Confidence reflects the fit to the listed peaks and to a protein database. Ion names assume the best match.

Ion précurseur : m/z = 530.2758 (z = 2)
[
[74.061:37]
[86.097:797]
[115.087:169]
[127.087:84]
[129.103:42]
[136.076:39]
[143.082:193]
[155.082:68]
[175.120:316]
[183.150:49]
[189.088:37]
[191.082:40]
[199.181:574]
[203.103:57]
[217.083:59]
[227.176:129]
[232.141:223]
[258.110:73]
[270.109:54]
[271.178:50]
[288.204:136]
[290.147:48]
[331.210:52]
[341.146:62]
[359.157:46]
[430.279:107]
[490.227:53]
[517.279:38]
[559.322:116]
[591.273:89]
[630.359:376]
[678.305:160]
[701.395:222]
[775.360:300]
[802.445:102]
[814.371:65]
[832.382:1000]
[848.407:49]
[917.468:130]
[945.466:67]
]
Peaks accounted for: 175.120: y1 +R | 232.141: y2 +G | 331.210: y3 +V | 430.279: y4 +V | 559.322: y5 +E | 630.359: y6 +A | 701.395: y7 +A | 802.445: y8 +T | 917.468: y9 +D | 143.082: b2 +AA | 258.110: b3 +D | 359.157: b4 +T | 341.146: b4-H2O | 115.087: a2 | 74.061: Imm-T
Putative peptide: AADTAAEVVGR
P(correct): 0.99
Alternatives: n/a
Chemical formula: C43H74N14O17 | Error: +1.3 ppm | Intensity explained: 35% | Bond coverage: 9 of 10 | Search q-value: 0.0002 | From protein: Linear gramicidin synthase subunit B (lgrB1, A0ABY3YSQ8) | Species: Streptomyces rimosus | Measured neutral mass: 1058.537 Da | Order not shown by the fragments: none

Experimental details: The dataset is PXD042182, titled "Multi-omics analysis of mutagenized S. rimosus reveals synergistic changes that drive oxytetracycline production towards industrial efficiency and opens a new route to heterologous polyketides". Origin (species): Streptomyces rimosus subsp. rimosus. Sample conditions: material: cells. Digest: trypsin. Note that the instrument was Q Exactive HF. Fragment m/z values are singly charged equivalents where a charge could be assigned, and as recorded otherwise.